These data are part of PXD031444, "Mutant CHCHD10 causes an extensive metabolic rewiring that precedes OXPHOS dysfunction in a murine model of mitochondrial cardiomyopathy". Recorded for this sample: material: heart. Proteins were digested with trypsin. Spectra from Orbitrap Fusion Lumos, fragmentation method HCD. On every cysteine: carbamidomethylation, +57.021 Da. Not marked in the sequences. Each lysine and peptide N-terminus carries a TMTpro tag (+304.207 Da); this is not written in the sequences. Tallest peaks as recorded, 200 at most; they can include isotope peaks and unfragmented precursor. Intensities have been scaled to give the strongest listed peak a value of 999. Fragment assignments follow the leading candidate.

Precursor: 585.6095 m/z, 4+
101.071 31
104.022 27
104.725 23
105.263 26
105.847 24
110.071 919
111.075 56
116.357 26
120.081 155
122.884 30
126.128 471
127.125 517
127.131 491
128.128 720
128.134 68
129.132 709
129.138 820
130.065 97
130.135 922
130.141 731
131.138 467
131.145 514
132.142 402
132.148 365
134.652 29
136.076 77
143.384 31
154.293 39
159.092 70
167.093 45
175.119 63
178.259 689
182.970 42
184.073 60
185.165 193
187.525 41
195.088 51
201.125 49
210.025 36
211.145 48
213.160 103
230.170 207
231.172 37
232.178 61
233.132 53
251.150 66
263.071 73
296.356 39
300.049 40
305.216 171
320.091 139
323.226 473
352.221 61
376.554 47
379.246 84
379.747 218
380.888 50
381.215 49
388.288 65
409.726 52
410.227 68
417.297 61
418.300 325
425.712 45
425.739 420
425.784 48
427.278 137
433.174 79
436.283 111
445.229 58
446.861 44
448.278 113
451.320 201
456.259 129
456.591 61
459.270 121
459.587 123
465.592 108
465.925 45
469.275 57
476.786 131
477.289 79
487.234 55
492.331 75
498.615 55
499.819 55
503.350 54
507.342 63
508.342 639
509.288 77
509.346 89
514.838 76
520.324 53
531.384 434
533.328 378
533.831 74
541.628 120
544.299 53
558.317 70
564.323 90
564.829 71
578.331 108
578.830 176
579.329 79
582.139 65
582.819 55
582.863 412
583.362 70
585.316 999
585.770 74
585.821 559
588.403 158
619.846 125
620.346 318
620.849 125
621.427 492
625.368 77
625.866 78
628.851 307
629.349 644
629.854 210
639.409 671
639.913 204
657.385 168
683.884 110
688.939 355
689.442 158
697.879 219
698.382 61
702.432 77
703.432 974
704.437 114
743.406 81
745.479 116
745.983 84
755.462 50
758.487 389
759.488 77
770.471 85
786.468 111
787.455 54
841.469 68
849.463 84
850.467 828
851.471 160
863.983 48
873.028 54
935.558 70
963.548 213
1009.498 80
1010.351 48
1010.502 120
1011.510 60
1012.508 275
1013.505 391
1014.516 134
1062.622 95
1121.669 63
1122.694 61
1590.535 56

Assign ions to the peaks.
- 451.32: y1
- 508.34: y2
- 621.43: y3
- 758.49: y4
- 379.75: y4++
- 448.28: y5++
- 476.79: y6++
- 533.33: y7++
- 582.86: y8++
- 639.41: y9++
- 688.94: y10++
- 745.48: y11++
- 418.30: b1
- 531.38: b2
- 588.40: b3
- 703.43: b4
- 850.47: b5
- 963.55: b6
- 1062.62: b7
- 786.47: b5-CH4SO
- 935.56: a6
- 167.09: internal GH-CO
- 185.17: internal IV-CO
- 195.09: internal GH
- 213.16: internal IV
- 251.15: internal HL
- 263.07: internal N[Deamidated]M[Oxidation]
- 320.09: internal GN[Deamidated]M[Oxidation]
- 433.17: internal LGN[Deamidated]M[Oxidation]
- 445.23: internal LGHH
- 110.07: imm H
- 305.22: intact tag
- 126.13: tag reporter
- 127.13: tag reporter
- 127.13: tag reporter
- 128.13: tag reporter
- 128.13: tag reporter
- 129.13: tag reporter
- 129.14: tag reporter
- 130.14: tag reporter
- 130.14: tag reporter
- 131.14: tag reporter
- 131.15: tag reporter
- 132.14: tag reporter
- 132.15: tag reporter
- 111.08: imm H isotope
- 477.29: y6++ isotope
- 509.35: y2 isotope
- 533.83: y7++ isotope
- 583.36: y8++ isotope
- 639.91: y9++ isotope
- 689.44: y10++ isotope
- 704.44: b4 isotope
- 745.98: y11++ isotope
- 759.49: y4 isotope
- 851.47: b5 isotope

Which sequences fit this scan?
LLGN[Deamidated]M[Oxidation]IVIVLGHHLGK - confident

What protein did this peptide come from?
Hemoglobin subunit beta-1 (Hbb-b1, P02088), residues 106 to 121 (not unique: other genes encoding it, 3).

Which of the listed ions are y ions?
y1, y2, y3, y4, y5, y6, y7, y8, y9, y10 and y11.

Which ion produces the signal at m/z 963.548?
m/z 963.548 is due to b6, that is, the first 6 residues (LLGNMI), charge 1+.